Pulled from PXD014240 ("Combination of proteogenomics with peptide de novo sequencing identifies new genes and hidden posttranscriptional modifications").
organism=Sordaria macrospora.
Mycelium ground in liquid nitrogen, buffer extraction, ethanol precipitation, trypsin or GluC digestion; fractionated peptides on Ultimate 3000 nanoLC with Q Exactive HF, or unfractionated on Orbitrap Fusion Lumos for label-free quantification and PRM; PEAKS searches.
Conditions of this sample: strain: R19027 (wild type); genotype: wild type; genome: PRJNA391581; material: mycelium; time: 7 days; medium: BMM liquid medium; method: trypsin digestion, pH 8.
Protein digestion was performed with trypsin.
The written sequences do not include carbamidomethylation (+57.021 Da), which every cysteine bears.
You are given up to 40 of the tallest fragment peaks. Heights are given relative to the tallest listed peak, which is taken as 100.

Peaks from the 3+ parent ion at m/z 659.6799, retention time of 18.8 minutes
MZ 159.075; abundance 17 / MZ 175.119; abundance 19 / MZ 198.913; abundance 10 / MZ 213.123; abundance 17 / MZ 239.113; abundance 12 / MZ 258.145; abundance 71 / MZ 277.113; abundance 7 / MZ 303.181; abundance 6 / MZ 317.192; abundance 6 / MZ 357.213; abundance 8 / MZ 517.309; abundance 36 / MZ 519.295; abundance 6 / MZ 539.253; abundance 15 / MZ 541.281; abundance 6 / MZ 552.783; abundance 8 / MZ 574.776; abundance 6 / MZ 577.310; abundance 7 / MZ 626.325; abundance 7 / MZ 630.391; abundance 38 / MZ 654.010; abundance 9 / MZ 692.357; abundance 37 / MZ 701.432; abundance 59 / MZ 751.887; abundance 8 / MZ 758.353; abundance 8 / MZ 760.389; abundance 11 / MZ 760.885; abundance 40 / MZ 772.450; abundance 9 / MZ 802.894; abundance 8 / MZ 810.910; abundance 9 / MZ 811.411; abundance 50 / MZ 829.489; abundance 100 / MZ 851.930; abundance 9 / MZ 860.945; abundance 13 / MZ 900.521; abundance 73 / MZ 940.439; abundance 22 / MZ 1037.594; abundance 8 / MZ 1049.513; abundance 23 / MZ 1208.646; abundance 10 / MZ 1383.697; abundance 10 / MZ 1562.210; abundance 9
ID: TGVVTHSSGNHAQALSLAAR
ID confidence: 0.99
Other candidates: none in contention
PTMs: none
Monoisotopic mass: 1976.0188 Da
Precursor mass error: -0.5 ppm
Protein match: Tryptophan synthase beta chain-like PALP domain-containing protein (SMACR_03112, A0A8S8ZWL8)
Organism: Sordaria macrospora
Precursor neutral mass: 1976.018 Da
Residues whose order the peaks leave open: T1-G2, H6-S8, G9-N10, S16-L17
Ions assigned:
MZ 159.075; abundance 17; ann b2 / MZ 175.119; abundance 19; ann y1 / MZ 198.913; abundance 10; ann ? / MZ 213.123; abundance 17; ann ? / MZ 239.113; abundance 12; ann int(TH) / MZ 258.145; abundance 71; ann b3 / MZ 277.113; abundance 7; ann ? / MZ 303.181; abundance 6; ann ? / MZ 317.192; abundance 6; ann y3 / MZ 357.213; abundance 8; ann b4 / MZ 517.309; abundance 36; ann y5 / MZ 519.295; abundance 6; ann y10++ / MZ 539.253; abundance 15; ann b11++ / MZ 541.281; abundance 6; ann ? / MZ 552.783; abundance 8; ann ? / MZ 574.776; abundance 6; ann b12++ / MZ 577.310; abundance 7; ann b6-H2O / MZ 626.325; abundance 7; ann ? / MZ 630.391; abundance 38; ann y6 / MZ 654.010; abundance 9; ann parent-NH3+++ / MZ 692.357; abundance 37; ann ? / MZ 701.432; abundance 59; ann y7 / MZ 751.887; abundance 8; ann ? / MZ 758.353; abundance 8; ann ? / MZ 760.389; abundance 11; ann y15++ / MZ 760.885; abundance 40; ann ? / MZ 772.450; abundance 9; ann ? / MZ 802.894; abundance 8; ann ? / MZ 810.910; abundance 9; ann y16++ / MZ 811.411; abundance 50; ann ? / MZ 829.489; abundance 100; ann y8 / MZ 851.930; abundance 9; ann y17-NH3++ / MZ 860.945; abundance 13; ann ? / MZ 900.521; abundance 73; ann y9 / MZ 940.439; abundance 22; ann b10 / MZ 1037.594; abundance 8; ann y10 / MZ 1049.513; abundance 23; ann ? / MZ 1208.646; abundance 10; ann y12 / MZ 1383.697; abundance 10; ann ? / MZ 1562.210; abundance 9; ann ?